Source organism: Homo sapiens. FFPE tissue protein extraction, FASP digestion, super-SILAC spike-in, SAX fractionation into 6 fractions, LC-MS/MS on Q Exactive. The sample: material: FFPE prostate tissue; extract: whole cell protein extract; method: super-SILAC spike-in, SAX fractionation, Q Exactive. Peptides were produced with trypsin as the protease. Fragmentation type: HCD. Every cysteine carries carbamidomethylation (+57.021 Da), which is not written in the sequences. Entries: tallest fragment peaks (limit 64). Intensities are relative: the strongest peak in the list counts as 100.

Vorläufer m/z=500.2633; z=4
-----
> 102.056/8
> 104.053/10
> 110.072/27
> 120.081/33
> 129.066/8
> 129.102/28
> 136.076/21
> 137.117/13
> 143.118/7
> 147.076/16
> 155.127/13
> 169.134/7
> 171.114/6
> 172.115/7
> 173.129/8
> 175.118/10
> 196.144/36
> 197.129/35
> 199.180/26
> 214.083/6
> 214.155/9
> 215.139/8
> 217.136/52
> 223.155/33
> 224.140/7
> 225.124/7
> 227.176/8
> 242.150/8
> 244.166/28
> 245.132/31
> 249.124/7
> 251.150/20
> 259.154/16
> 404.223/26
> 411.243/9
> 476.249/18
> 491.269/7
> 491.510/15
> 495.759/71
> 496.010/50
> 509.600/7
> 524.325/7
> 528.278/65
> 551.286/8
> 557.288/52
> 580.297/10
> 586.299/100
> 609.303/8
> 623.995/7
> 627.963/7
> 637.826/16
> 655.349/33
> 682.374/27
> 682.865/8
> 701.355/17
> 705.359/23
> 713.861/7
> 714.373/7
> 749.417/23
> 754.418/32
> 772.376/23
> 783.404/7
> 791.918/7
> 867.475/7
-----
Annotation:
imm(E) 102.056
imm(H) 110.072
y_1 175.118
a_2 214.155
b_2-H2O 224.140
b_2-NH3 225.124
b_2 242.150
y_3 2+ 259.154
y_9 3+ 404.223
y_11 3+ 476.249
precursor-H2O 4+ 495.759
precursor-NH3 4+ 496.010
y_13 3+ 528.278
y_14 3+ 557.288
y_15 3+ 586.299
y_16 3+ 623.995
y_11-NH3 2+ 705.359
y_11 2+ 713.861
y_13-NH3 2+ 783.404
y_13 2+ 791.918
Assignment: QLSSGVSEIRHTADRWR, probability 0.99
PTMs: none
Formula: C84H136N30O27
Error: +2.5 ppm
Matched intensity: 41%
Bonds covered: 8 of 16
Source protein: Heat shock protein beta-1 (HSPB1, P04792)
Location: 80-96
Organism: Homo sapiens
Observed mass: 1997.024 Da
Stretches of unproven order: G5-V6, S7-E8, I9-D14, R15-W16